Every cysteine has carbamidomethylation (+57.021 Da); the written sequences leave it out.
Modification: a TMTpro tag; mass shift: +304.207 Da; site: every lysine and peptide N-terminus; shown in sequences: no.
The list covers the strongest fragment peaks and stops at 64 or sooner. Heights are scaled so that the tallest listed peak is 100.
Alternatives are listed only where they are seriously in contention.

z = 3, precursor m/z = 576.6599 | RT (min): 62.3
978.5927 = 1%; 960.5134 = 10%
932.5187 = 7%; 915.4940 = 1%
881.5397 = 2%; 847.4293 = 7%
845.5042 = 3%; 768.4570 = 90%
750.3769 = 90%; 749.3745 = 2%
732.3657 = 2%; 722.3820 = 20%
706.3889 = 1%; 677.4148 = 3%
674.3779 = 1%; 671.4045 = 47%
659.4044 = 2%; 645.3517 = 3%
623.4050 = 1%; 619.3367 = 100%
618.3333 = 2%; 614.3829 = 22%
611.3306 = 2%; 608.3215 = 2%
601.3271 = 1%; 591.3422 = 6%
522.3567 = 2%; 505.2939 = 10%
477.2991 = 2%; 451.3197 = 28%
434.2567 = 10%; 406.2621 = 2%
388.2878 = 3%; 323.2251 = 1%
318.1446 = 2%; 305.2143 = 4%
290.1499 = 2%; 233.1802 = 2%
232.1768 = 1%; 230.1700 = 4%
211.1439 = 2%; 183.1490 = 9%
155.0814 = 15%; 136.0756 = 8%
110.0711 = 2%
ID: EANMPLPGYK
Confidence in the match: very strong
PTMs: only the fixed ones
Theoretical neutral mass: 1726.9573 Da
Mass error: +0.3 ppm
Organism: Rattus norvegicus
Matched peaks:
978.5927 = 1% (y6); 960.5134 = 10% (b6)
932.5187 = 7% (a6); 915.4940 = 1% (?)
881.5397 = 2% (y5); 847.4293 = 7% (b5)
845.5042 = 3% (?); 768.4570 = 90% (y4)
750.3769 = 90% (b4); 749.3745 = 2% (?)
732.3657 = 2% (b4-H2O); 722.3820 = 20% (a4)
706.3889 = 1% (?); 677.4148 = 3% (?)
674.3779 = 1% (?); 671.4045 = 47% (y3)
659.4044 = 2% (?); 645.3517 = 3% (?)
623.4050 = 1% (?); 619.3367 = 100% (b3)
618.3333 = 2% (?); 614.3829 = 22% (y2)
611.3306 = 2% (?); 608.3215 = 2% (?)
601.3271 = 1% (b3-H2O); 591.3422 = 6% (a3)
522.3567 = 2% (?); 505.2939 = 10% (b2)
477.2991 = 2% (a2); 451.3197 = 28% (y1)
434.2567 = 10% (b1); 406.2621 = 2% (a1)
388.2878 = 3% (?); 323.2251 = 1% (?)
318.1446 = 2% (internal PGY); 305.2143 = 4% (intact tag)
290.1499 = 2% (?); 233.1802 = 2% (?)
232.1768 = 1% (?); 230.1700 = 4% (?)
211.1439 = 2% (internal PL); 183.1490 = 9% (internal PL-CO)
155.0814 = 15% (internal PG); 136.0756 = 8% (imm(Y))
110.0711 = 2% (?)

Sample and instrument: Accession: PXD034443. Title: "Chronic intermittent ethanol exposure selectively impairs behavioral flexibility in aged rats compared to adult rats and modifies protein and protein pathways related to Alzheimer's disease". The analysed material came from Rattus norvegicus. Digested with trypsin. Instrument | Q Exactive HF.